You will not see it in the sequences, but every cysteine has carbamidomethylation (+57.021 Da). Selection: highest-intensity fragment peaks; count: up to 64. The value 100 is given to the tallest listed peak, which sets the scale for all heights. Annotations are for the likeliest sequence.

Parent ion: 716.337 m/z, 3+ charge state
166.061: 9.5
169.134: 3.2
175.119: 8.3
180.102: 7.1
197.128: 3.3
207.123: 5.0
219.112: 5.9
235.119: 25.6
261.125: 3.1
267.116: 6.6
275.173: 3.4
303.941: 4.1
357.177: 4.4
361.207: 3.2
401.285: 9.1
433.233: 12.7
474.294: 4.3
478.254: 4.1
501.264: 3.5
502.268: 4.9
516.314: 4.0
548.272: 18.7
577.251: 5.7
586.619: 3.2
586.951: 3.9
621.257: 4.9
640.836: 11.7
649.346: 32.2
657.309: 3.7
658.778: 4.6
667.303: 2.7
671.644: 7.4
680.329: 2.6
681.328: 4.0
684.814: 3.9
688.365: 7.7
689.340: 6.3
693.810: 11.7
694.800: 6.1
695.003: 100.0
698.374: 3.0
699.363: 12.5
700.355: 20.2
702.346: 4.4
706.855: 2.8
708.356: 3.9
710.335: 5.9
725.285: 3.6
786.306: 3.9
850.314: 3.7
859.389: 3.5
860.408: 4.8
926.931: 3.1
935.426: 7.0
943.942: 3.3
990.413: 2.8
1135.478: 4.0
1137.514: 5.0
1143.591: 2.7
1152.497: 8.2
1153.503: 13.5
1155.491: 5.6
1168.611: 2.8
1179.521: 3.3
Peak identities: 175.12 = y1, 548.27 = y5, 702.35 = y7, 478.25 = y9^2, 649.35 = y11^2, 706.86 = y12^2, 943.94 = y16^2, 261.13 = b2, 850.31 = b7, 640.84 = y11-NH3^2, 935.43 = y16-NH3^2, 197.13 = b2-CH4SO, 786.31 = b7-CH4SO, 695.00 = precursor-CH4SO^3, 710.34 = precursor-H2O^3
Top hit: LM(+15.99)EDTEDWRPRPGTGQSR (0.90)
Elemental formula: C88H139N29O32S; Calculated mass: 2145.9862 Da; Share of listed intensity explained: 42%; Bond coverage: 7 of 17; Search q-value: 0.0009; Protein match: PDZ and LIM domain protein 7 (Pdlim7, Q3TJD7); Species: Mus musculus; Neutral mass: 2145.989 Da; Order not fixed by the main ion series: L1-M2, E3-E6, W8-R9, P10-R11, P12-G13, T14-S17

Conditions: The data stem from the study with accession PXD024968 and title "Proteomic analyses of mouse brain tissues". The biological material was derived from Mus musculus. The digest was prepared with trypsin. These are HCD spectra acquired on Q Exactive HF.